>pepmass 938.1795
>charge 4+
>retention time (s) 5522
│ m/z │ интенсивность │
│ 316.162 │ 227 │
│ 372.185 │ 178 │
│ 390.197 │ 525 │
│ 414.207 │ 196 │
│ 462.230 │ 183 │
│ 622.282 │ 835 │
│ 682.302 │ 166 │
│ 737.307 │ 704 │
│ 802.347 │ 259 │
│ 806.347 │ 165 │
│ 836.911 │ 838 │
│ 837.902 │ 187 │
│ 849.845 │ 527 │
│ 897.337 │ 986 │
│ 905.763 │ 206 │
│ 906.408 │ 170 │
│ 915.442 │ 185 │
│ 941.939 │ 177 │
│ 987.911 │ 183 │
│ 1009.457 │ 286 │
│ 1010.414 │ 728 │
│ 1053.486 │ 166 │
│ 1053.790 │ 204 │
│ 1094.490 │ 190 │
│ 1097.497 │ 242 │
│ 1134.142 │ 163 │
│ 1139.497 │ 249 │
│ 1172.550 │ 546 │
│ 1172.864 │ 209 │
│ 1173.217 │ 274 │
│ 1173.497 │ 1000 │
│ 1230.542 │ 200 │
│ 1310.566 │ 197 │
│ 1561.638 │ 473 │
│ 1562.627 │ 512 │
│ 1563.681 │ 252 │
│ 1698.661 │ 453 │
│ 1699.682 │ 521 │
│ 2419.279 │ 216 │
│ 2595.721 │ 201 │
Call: FSVQMFRFAGNYDLVYLHC(cam)EVYLC(cam)DTMNEK [fairly confident]
PTMs: carbamidomethylation on C19 and carbamidomethylation on C24; Bond coverage: 14 of 29; Species: Homo sapiens; Precursor neutral mass: 3748.689 Da
Labelled peaks:
ion	m/z
b3-H2O	316.16
y3-H2O	372.19
y3	390.20
internal YLH	414.21
b4	462.23
y5	622.28
y6	737.31
y13 2+	849.85
y7	897.34
y14 2+	906.41
y15 2+	987.91
y8	1010.41
b9-NH3	1097.50
y27 3+	1139.50
y28 3+	1172.55
y9	1173.50
b20-H2O 2+	1230.54
y12	1561.64
b13	1563.68
y13	1698.66

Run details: In terms of species, the sample is from Homo sapiens. Experimental condition: material: urine; method: MStern blot, Q Exactive, 75 min gradient, DDA. Digestion was done with trypsin. Fragment ions were generated by HCD.